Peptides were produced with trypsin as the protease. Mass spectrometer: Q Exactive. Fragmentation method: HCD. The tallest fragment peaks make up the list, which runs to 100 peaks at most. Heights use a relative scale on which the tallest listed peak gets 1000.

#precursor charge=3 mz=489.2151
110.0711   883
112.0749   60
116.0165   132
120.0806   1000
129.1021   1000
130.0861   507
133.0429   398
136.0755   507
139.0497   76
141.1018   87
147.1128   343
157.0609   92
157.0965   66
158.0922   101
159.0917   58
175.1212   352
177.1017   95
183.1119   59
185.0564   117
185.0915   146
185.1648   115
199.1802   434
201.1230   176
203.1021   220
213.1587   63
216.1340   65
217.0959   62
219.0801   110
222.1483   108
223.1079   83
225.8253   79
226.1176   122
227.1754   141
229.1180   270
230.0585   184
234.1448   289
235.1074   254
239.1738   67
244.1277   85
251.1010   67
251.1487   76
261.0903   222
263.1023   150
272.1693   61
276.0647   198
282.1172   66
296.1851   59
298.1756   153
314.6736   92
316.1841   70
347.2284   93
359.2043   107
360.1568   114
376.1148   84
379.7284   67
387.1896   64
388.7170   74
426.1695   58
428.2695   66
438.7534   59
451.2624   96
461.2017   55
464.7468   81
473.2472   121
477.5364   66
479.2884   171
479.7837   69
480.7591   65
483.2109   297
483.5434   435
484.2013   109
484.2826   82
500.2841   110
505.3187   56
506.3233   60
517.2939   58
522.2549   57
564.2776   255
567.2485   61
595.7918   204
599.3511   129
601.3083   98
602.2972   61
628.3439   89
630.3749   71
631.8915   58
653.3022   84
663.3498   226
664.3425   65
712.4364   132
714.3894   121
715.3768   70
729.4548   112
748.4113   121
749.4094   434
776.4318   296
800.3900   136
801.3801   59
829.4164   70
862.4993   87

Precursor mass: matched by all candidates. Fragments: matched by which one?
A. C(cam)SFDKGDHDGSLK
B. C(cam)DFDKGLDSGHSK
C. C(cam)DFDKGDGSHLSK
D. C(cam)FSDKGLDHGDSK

(C)
The b and y ions that match come to 3 for A, 8 for B, 12 for C and 3 for D.

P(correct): 99%
Marked peaks: 110.07: imm(H) | 120.08: imm(F) | 129.10: y1-H2O | 130.09: y1-NH3 | 133.04: a1 | 147.11: y1 | 216.13: y2-H2O | 234.14: y2 | 276.06: b2 | 282.12: int GSH | 314.67: y6++ | 347.23: y3 | 464.75: y9++ | 483.21: prec-H2O+++ | 483.54: prec-NH3+++ | 484.28: y4 | 522.25: y10++ | 595.79: y11++ | 628.34: y6 | 653.30: y12++ | 800.39: y8